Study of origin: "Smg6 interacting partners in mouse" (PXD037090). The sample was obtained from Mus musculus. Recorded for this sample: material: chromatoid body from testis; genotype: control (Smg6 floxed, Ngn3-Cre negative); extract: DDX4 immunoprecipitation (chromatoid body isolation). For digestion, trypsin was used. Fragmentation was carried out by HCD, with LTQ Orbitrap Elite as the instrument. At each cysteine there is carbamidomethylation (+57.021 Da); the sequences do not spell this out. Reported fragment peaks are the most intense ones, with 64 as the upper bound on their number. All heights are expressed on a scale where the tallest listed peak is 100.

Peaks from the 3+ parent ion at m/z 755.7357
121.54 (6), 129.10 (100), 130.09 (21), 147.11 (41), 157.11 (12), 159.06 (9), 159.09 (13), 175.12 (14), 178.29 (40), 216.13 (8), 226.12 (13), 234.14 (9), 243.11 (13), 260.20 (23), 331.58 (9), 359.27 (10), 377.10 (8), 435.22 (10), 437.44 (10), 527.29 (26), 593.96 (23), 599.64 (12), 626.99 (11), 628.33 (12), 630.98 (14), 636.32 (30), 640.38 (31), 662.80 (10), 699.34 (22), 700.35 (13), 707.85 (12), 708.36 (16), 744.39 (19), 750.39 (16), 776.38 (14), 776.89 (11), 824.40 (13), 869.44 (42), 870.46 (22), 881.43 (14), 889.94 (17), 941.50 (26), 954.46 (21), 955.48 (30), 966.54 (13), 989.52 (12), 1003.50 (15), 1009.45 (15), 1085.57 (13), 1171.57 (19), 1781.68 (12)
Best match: RQELINDSTNKDHLNQVIK, 99%
Elemental formula: C95H161N31O33; Theoretical neutral mass: 2264.1873 Da; Precursor mass error: -0.9 ppm; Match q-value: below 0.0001; Protein: Protein disulfide-isomerase-like protein of the testis (Pdilt, Q9DAN1); Residues: 230-248
Peaks accounted for: y1-H2O = 129.10; y1-NH3 = 130.09; y1 = 147.11; y2 = 260.20; y3 = 359.27; b7^2+ = 435.22; b4 = 527.29; b5 = 640.38; b12-NH3^2+ = 699.34; b12^2+ = 707.85; b12^2+ isotope = 708.36; b13^2+ = 776.38; b14-NH3^2+ = 824.40; b7 = 869.44; b15-NH3^2+ = 881.43; b15^2+ = 889.94; y8 = 966.54; b17^2+ = 1003.50; b10 = 1171.57